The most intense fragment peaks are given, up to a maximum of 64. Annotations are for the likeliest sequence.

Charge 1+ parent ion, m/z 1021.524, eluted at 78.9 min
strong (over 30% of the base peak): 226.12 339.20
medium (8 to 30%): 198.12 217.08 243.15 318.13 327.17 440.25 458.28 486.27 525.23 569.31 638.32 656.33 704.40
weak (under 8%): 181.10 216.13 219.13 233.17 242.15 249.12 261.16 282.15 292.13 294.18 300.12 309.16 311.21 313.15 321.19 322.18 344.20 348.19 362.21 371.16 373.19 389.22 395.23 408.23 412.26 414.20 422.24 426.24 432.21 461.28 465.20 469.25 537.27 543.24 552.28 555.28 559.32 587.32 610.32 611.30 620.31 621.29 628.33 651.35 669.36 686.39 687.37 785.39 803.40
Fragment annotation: 219.13 -> y2+ +TV | 704.40 -> y6+ | 217.08 -> b2+ +SE | 318.13 -> b3+ +T | 543.24 -> b5+ +PQ | 656.33 -> b6+ +L | 803.40 -> b7+ +F | 348.19 -> y3-H2O+ | 461.28 -> y4-H2O+ | 686.39 -> y6-H2O+ | 687.37 -> y6-NH3+ | 525.23 -> b5-H2O+ | 638.32 -> b6-H2O+ | 785.39 -> b7-H2O+ | 628.33 -> a6+ | 309.16 -> internal TPQ-H2O | 327.17 -> internal TPQ | 339.20 -> internal PQL | 344.20 -> internal LFT-H2O | 362.21 -> internal LFT | 389.22 -> internal QLF | 440.25 -> internal TPQL | 486.27 -> internal PQLF | 587.32 -> internal PQLFT
Possible sequences: {"SETPQLFTV": 0.99}
Mods: none; Elemental formula: C46H72N10O16; Monoisotopic mass: 1020.5128 Da; Bond coverage: 5 of 8; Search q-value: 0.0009; Order taken from the database: S1-E2, P4-Q5, T8-V9

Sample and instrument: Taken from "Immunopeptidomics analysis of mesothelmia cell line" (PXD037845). Origin (species): Homo sapiens. No protease step here; the peptides were measured undigested. The measurements were made on Orbitrap Fusion.